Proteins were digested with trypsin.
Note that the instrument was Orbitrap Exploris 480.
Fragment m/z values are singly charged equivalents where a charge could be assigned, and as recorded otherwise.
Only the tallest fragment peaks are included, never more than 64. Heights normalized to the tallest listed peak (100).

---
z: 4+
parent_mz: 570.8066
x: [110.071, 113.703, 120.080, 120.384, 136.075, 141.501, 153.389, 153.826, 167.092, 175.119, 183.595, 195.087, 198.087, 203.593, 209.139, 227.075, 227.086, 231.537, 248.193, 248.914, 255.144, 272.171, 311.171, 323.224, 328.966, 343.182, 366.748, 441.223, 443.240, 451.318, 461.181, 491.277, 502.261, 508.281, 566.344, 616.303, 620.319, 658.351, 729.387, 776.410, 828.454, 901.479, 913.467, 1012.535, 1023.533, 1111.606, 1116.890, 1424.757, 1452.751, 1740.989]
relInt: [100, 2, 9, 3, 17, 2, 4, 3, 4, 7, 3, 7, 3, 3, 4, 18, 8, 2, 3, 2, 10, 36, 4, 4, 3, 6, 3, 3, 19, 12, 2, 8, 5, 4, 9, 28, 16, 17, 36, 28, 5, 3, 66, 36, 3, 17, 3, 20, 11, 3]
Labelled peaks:
mz,ion
175.119,y1 +R
272.171,y2 +P
502.261,y4 +TE
616.303,y5 +N
729.387,y6 +I
828.454,y7 +V
491.277,b2 +(+304.21)-GE
620.319,b3 +E
776.410,b5 +VG
913.467,b6 +H
1012.535,b7 +V
1111.606,b8 +V
658.351,b10(2+) +FG
1452.751,b11 +H
255.144,y2-NH3
1424.757,a11
167.092,internal GH-CO
195.087,internal GH
441.223,internal VFGH
110.071,H immonium
120.080,F immonium
Matches:
1) (+304.21)-GEEVGHVVFGHVINTEPR 0.99
Chemical formula: C95[13C]7H159N27[15N]2O30
Calculated mass: 2279.1983 Da
Matched intensity: 75%
Bonds covered: 13 of 17
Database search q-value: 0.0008
Neutral mass: 2279.197 Da
Termini: one end was not made by the enzyme